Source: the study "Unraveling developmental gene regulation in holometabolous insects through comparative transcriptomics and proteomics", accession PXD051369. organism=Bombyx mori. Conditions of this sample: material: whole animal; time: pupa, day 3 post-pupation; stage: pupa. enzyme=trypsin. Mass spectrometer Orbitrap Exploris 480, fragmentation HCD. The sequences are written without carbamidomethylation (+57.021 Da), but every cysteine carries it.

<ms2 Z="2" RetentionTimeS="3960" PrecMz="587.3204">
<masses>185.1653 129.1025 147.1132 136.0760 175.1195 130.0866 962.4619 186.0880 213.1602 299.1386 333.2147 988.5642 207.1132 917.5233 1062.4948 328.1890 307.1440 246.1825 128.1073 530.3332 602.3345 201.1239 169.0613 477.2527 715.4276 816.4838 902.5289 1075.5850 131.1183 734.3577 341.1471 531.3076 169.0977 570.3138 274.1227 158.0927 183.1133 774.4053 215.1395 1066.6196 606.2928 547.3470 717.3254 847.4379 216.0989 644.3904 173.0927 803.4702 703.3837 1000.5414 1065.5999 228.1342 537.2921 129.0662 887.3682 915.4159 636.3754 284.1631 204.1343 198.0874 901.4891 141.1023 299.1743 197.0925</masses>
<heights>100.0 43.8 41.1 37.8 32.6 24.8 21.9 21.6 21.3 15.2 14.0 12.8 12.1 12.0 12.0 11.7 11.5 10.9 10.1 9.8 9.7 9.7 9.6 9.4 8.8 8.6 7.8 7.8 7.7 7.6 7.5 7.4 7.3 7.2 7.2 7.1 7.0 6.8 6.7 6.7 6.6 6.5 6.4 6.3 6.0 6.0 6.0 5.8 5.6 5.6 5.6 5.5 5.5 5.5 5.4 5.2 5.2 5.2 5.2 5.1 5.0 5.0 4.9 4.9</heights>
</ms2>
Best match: GQATTAIWVAR - 99%
Modifications: none
From protein: Coatomer subunit alpha (100379186, A0A8R2M7A2)
Organism: Bombyx mori
Observed mass: 1172.626 Da
Interpreted peaks:
- 158.0927: a2
- 169.0613: b2-NH3
- 175.1195: y1
- 186.0880: b2
- 341.1471: b4-NH3
- 531.3076: y4
- 644.3904: y5
- 715.4276: y6
- 917.5233: y8
- 988.5642: y9